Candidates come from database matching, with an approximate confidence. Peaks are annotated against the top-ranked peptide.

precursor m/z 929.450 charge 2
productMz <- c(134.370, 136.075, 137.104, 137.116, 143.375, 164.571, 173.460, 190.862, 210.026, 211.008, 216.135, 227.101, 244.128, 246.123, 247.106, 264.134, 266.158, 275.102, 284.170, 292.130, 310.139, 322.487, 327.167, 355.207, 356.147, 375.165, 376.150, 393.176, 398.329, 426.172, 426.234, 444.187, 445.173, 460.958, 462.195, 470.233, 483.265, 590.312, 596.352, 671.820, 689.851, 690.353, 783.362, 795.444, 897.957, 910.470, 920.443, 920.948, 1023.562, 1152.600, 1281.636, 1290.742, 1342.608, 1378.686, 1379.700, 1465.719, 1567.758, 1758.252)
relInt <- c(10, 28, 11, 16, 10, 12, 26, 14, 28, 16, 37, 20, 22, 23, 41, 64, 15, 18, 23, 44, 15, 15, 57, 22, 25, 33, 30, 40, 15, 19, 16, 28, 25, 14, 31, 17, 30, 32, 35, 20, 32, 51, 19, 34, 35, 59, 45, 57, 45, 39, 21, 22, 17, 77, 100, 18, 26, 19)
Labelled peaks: 136.075 imm(Y), 137.116 y1-H2O, 227.101 internal-PE, 264.134 a2, 266.158 y2-H2O, 275.102 b2-NH3, 284.170 y2, 292.130 b2, 355.207 y3, 356.147 internal-PEE, 375.165 b3-H2O, 376.150 b3-NH3, 393.176 b3, 462.195 b4-H2O, 483.265 y4, 596.352 y5, 689.851 y12++, 690.353 y12++ isotope, 795.444 y7, 910.470 y8, 920.443 prec-H2O++, 920.948 prec-NH3++, 1023.562 y9, 1152.600 y10, 1281.636 y11, 1378.686 y12, 1379.700 y12 isotope, 1465.719 y13
Top candidate: QYTSPEEIDAQLQAEK[Label:13C(6)15N(2)] - 0.99
Mods: a heavy SILAC label on K16; Explained intensity: 61%; Protein's organism: Homo sapiens; Stretches of unproven order: Q1-Y2, A10-Q11, E15-K16

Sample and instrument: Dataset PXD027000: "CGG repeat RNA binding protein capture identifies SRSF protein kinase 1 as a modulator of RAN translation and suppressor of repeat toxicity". The sample under study is from Homo sapiens. Sample conditions: strain: HEK293T; material: cells; extract: FLAG pull-down of PP7-tagged RNA. Digestion of the proteins employed trypsin. The mass spectrometer used was Orbitrap Fusion, with HCD as the fragmentation method.